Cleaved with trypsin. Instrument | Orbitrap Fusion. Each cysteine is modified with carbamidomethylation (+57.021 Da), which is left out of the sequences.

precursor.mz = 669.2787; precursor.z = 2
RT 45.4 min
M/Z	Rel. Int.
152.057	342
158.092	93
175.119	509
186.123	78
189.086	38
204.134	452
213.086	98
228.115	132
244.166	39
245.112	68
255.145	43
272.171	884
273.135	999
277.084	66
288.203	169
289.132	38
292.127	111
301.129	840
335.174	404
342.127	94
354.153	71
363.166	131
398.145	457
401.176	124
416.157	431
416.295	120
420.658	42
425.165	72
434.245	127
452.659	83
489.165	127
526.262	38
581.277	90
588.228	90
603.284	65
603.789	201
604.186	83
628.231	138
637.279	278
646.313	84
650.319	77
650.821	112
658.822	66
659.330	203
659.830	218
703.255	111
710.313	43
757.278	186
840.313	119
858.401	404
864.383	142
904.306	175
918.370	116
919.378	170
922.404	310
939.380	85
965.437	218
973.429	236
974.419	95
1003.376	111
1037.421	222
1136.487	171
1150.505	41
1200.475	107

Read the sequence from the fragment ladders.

For precursor m/z 669.2787 and charge 2+: neutral mass 1336.543 Da.

y ladder from the C-terminus, baseline water + proton = 19.018:
y2 204.134: +185.116 = tentatively G + K, order unknown
y3 335.174: +131.040 = M
y4 434.245: +99.071 = V
y5 581.277: +147.032 = M(+15.99)
y6 710.313: +129.036 = E
y8 922.404: +212.091 = tentatively D + P, order unknown
y9 1037.421: +115.017 = D
y10 1200.475: +163.054 = Y
The gap from the last y ion to the whole peptide (MH+) is 137.08, which corresponds to H

b ions: N-terminus first, starting mass one proton (1.007):
b2 301.129: +300.122 = tentatively H + Y, or N + W, order unknown
b3 416.157: +115.028 = D
b5 628.231: +212.074 = tentatively D + P, order unknown
b6 757.278: +129.047 = E
b7 904.306: +147.028 = M(+15.99)
b8 1003.376: +99.070 = V
Delta mass, final b ion to full peptide (MH+ minus water): 316.16 = a gap that this step does not resolve

Result: HYD(212.074 Da)EM(ox)VM(185.116 Da), incomplete where a mass is shown.

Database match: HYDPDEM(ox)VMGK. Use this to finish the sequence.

212.074 = PD (calculated 212.080)
185.116 = GK (calculated 185.116)
Calculated mass 1336.543 Da; observed 1336.543 Da.

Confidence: 99%
Labelled peaks:
y2-H2O 186.123
y2 204.134
int(DP) 213.086
a2 273.135
int(EM(ox)) 277.084
b2 301.129
y3 335.174
int(PDE) 342.127
b3-H2O 398.145
b3 416.157
y4 434.245
b7^2 452.659
int(PDEM(ox)) 489.165
y5 581.277
int(PDEM(ox)V) 588.228
b5 628.231
precursor-CH4SO^2 637.279
y6 710.313
b6 757.278
b7-CH4SO 840.313
y8-CH4SO 858.401
b7 904.306
y8 922.404
b8-CH4SO 939.380
y9-CH4SO 973.429
b8 1003.376
y9 1037.421
y10-CH4SO 1136.487
y10 1200.475